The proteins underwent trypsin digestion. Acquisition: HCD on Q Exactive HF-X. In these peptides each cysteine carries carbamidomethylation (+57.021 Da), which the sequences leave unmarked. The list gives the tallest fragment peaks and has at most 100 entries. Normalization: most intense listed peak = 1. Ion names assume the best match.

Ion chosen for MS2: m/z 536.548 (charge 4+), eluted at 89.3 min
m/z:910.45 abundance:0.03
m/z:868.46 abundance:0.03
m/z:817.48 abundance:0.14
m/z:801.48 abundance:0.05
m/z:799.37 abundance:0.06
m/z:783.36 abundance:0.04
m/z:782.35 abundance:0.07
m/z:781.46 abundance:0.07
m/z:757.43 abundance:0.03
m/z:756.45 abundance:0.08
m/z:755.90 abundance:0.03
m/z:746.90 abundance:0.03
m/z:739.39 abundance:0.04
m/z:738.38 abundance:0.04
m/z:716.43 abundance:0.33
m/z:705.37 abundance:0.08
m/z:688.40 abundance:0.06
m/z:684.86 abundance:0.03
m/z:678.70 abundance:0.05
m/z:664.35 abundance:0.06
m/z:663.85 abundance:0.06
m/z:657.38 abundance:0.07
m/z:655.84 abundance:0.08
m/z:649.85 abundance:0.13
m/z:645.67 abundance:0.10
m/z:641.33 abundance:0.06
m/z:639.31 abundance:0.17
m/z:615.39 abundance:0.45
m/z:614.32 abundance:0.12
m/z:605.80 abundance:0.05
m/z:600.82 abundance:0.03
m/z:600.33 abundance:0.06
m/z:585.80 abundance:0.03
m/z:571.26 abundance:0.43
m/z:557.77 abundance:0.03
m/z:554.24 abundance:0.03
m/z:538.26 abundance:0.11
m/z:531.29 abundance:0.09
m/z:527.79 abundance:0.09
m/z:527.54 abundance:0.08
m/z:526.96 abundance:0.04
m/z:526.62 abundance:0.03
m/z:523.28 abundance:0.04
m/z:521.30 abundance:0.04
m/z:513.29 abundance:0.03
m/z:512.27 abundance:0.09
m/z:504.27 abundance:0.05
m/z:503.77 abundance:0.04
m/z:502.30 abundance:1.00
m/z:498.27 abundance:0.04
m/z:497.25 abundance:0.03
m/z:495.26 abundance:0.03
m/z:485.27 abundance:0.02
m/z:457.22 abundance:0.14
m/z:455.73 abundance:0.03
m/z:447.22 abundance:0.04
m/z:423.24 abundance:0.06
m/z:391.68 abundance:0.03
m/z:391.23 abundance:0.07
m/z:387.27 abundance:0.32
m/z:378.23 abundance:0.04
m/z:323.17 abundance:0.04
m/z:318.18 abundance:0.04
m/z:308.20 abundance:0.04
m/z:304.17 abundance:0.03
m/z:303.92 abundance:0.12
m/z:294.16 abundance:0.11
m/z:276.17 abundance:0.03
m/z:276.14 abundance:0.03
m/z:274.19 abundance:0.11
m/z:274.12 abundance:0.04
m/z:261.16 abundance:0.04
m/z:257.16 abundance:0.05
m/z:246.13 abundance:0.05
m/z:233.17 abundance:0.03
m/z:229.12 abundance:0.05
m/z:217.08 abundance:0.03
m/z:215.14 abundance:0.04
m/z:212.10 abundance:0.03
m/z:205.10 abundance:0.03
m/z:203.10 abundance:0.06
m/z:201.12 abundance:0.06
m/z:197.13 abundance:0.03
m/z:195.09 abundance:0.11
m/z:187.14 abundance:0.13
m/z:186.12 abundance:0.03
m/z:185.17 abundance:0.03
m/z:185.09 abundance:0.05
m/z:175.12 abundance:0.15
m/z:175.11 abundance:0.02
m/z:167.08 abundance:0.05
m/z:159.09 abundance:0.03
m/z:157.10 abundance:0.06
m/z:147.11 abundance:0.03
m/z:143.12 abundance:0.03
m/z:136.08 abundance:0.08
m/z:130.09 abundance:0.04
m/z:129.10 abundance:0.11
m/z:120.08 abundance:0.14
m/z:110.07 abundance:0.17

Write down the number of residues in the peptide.
19 residues in total.

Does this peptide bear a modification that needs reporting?
No, nothing to report.

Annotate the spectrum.
- 175.12: y1
- 274.19: y2
- 387.27: y3
- 502.30: y4
- 615.39: y5
- 308.20: y5^2+
- 716.43: y6
- 817.48: y7
- 195.09: b2
- 294.16: b3
- 457.22: b4
- 571.26: b5
- 391.68: b7^2+
- 910.45: b8
- 455.73: b8^2+
- 512.27: b9^2+
- 585.80: b10^2+
- 614.32: b11^2+
- 663.85: b12^2+
- 257.16: y2-NH3
- 485.27: y4-NH3
- 276.14: b3-H2O
- 554.24: b5-NH3
- 447.22: b8-NH3^2+
- 503.77: b9-NH3^2+
- 605.80: b11-NH3^2+
- 705.37: b13-H2O^2+
- 755.90: b14-H2O^2+
- 129.10: internal-GV-CO
- 157.10: internal-GV
- 185.09: internal-TT-H2O
- 187.14: internal-TL-CO
- 197.13: internal-TL-H2O
- 201.12: internal-VT
- 203.10: internal-TT
- 205.10: internal-FG
- 212.10: internal-NP
- 215.14: internal-TL
- 229.12: internal-LD
- 233.17: internal-IF-CO
- 261.16: internal-IF
- 304.17: internal-FGV
- 318.18: internal-IFG
- 657.38: internal-PNKIFG
- 110.07: immonium H
- 120.08: immonium F
- 136.08: immonium Y
- 664.35: b12^2+ isotope

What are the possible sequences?
  HGVYNPNKIFGVTTLDIVR, probability 99%

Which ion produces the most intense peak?
mz=502.30; ion=y4; description=the last 4 residues (DIVR), charge 1+

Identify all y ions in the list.
y1, y2, y3, y4, y5, y6 and y7.

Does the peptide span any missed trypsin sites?
Total missed: 1 (after K8).

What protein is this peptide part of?
Malate dehydrogenase, mitochondrial (Mdh2, P08249), residues 158 to 176.